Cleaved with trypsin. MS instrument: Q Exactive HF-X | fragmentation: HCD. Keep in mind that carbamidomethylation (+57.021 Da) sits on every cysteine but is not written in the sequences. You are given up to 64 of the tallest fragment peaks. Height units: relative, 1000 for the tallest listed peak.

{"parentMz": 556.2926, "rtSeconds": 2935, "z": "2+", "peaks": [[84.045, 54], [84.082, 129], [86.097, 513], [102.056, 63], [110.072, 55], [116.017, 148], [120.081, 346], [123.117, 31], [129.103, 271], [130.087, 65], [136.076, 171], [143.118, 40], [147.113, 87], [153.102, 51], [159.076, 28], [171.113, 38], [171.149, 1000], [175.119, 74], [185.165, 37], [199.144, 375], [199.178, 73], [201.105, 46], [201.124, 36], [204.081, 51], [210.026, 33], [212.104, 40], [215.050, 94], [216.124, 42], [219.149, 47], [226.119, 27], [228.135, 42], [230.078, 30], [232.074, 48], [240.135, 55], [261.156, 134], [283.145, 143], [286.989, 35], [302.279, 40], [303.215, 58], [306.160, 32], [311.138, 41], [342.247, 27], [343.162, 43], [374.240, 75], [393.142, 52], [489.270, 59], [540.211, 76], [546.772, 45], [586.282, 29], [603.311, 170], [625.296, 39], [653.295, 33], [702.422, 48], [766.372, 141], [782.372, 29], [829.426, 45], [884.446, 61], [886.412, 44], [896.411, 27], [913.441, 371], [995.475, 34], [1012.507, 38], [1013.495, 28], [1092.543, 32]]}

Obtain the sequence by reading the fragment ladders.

For the precursor at m/z 556.2926 in charge state 2+, the neutral mass is 1110.571 Da.

y series, reading in from the C-terminus, initial value water plus a proton (19.018):
y1 147.113: +128.095 = K
y2 261.156: +114.043 = N
y3 374.240: +113.084 = L/I
y4 489.270: +115.030 = D
y5 603.311: +114.041 = N
y6 766.372: +163.061 = Y
y7 913.441: +147.069 = F
y8 1012.507: +99.066 = V
Remaining mass between the last y ion and MH+: 99.07 = V

The matched peptide reads VVFYNDLNK and has a calculated mass of 1110.571 Da. Telling L from I takes more than these masses.

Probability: 0.99
Peak identities: 84.082 [imm. K-NH3], 86.097 [imm. L/I], 120.081 [imm. F], 129.103 [y1-H2O], 130.087 [y1-NH3], 136.076 [imm. Y], 147.113 [y1], 171.149 [a2], 199.144 [b2], 228.135 [LN internal], 230.078 [ND internal], 261.156 [y2], 283.145 [FY-CO internal], 311.138 [FY internal], 343.162 [NDL internal], 374.240 [y3], 393.142 [YND internal], 489.270 [y4], 540.211 [FYND internal], 586.282 [y5-NH3], 603.311 [y5], 766.372 [y6], 896.411 [y7-NH3], 913.441 [y7], 995.475 [y8-NH3], 1012.507 [y8]